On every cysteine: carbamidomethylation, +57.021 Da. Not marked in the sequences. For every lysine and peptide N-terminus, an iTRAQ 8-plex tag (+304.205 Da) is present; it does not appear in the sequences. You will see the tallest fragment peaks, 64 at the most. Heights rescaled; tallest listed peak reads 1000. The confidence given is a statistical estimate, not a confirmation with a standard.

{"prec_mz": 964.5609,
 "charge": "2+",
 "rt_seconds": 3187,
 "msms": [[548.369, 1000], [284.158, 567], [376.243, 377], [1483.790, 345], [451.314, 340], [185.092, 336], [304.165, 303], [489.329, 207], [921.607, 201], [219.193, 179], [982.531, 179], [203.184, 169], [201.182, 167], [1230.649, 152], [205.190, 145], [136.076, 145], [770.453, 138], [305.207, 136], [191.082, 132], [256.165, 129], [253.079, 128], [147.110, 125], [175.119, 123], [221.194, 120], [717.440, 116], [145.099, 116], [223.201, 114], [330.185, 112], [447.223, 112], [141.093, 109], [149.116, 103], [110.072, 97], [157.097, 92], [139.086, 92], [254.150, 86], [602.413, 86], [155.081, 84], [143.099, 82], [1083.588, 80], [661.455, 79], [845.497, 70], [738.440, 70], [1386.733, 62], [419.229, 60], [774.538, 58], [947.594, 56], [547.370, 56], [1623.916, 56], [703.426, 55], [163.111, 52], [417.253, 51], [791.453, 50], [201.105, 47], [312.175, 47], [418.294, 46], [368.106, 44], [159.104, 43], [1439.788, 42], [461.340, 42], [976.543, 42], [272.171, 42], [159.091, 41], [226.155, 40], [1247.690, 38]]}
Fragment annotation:
y1 +K: 451.31
y4 +GMV: 738.44
y10: 1439.79
b1 +A: 376.24
b2 +I: 489.33
b3 +I: 602.41
b4 +D: 717.44
b5 +Q: 845.50
b6 +M: 976.54
b9 +TLG: 1247.69
b9-NH3: 1230.65
a2: 461.34
Proposed peptide: AIIDQMTLGMVK (0.99)
PTMs: only the fixed ones
Elemental formula: C71[13C]14H150N20[15N]2O23S2
Monoisotopic mass: 1927.1096 Da
Intensity explained: 18%
Backbone bonds with an ion: 9 of 11
Protein: Alpha-mannosidase (C7M84_021358, A0A3R7QZR3)
Position in protein: 171-182
Protein's organism: Penaeus vannamei
Cleavage: one end was not made by the enzyme
Order not shown by the fragments: T7-L8, M10-V11

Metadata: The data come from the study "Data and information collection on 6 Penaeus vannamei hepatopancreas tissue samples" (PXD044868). Species: Penaeus vannamei. Sample conditions: material: hepatopancreas; treatment: white spot syndrome virus infection; time: 12 h post infection. The digest was prepared with trypsin. Note that the instrument was Q Exactive HF.